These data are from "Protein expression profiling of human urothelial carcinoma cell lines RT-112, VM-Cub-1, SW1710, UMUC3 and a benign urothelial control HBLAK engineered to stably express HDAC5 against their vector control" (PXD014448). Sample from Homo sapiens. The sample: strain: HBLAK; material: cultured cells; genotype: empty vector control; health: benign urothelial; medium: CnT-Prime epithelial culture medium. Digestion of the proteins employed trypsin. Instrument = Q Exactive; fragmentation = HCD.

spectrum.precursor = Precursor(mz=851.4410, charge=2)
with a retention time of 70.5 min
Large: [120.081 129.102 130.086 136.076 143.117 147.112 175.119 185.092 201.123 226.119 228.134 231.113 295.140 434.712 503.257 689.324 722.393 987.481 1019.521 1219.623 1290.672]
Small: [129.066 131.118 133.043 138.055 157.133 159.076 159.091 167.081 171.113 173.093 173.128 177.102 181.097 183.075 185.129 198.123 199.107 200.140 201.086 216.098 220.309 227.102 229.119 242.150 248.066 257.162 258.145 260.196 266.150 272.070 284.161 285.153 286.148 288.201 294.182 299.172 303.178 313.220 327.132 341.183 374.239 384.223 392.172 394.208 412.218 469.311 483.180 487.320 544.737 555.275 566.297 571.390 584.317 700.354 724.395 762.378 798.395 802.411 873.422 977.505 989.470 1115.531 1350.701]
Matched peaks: 147.112 [y(1) +K], 260.196 [y(2) +L], 374.239 [y(3) +N], 487.320 [y(4) +L], 762.378 [y(6) +C(cam)D], 1019.521 [y(9) +GSI], 1219.623 [y(11) +TV], 1290.672 [y(12) +A], 129.066 [b(1) +(cam)-A], 226.119 [b(2) +P], 412.218 [b(4) +SV], 129.102 [y(1)-18], 130.086 [y(1)-17], 469.311 [y(4)-18], 295.140 [b(3)-18], 394.208 [b(4)-18], 566.297 [b(6)-18], 198.123 [a(2)], 285.153 [a(3)], 384.223 [a(4)], 258.145 [internal-SVA], 266.150 [internal-PSV-18], 284.161 [internal-PSV], 133.043 [Imm-C(cam)]
Leading candidate: (cam)-APSVATVGSIC(cam)DLNLK (0.85)
Molecular formula: C72H124N20O25S | Mass error: -5.4 ppm | Bonds covered: 10 of 15 | Source protein: Filamin-B (FLNB, O75369) | Observed mass: 1700.867 Da | Order not shown by the fragments: S3-V4, T6-V7, G8-I10, C11-D12